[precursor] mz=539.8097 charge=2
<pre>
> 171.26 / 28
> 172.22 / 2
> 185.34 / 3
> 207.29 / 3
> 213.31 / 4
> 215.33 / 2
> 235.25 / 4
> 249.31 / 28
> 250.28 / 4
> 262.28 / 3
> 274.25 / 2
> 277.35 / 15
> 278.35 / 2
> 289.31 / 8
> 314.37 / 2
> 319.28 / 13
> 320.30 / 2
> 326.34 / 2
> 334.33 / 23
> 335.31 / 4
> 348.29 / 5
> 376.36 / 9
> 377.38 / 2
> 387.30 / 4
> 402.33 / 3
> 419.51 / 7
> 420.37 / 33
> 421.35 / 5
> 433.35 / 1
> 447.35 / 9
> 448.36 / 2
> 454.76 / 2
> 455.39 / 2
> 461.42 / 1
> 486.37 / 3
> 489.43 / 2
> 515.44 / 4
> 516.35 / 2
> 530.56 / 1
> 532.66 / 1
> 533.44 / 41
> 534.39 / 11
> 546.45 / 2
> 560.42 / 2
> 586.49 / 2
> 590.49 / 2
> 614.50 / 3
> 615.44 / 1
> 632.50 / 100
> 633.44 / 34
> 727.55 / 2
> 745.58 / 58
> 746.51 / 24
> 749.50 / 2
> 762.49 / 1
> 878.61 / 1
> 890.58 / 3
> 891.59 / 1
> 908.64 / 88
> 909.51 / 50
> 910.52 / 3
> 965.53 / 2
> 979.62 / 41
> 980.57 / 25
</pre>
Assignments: {"262.28": "y2", "319.28": "y3", "420.37": "y4", "533.44": "y5", "632.50": "y6", "745.58": "y7", "908.64": "y8", "979.62": "y9", "171.26": "b2", "334.33": "b3", "447.35": "b4", "546.45": "b5", "402.33": "y4-H2O", "515.44": "y5-H2O", "614.50": "y6-H2O", "890.58": "y8-H2O", "419.51": "a4", "421.35": "y4 M+1", "448.36": "b4 M+1", "534.39": "y5 M+1", "633.44": "y6 M+1", "746.51": "y7 M+1", "909.51": "y8 M+1", "980.57": "y9 M+1"}
What it could be:
* VAYIVLTGDK (99%)
Monoisotopic mass: 1077.6070 Da
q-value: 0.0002
Precursor neutral mass: 1077.605 Da
Stretches of unproven order: D9-K10

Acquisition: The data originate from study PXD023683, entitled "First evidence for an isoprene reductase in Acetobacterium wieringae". The sample: organism: enrichment culture (Acetobacterium wieringae and Comamonas sp.); material: cells; medium: H2/bicarbonate minimal medium; treatment: no isoprene; time: 10 days. Proteolysis: trypsin. Instrument and fragmentation method: Orbitrap Fusion Lumos, HCD. Fragment tolerance: 0.5 m/z.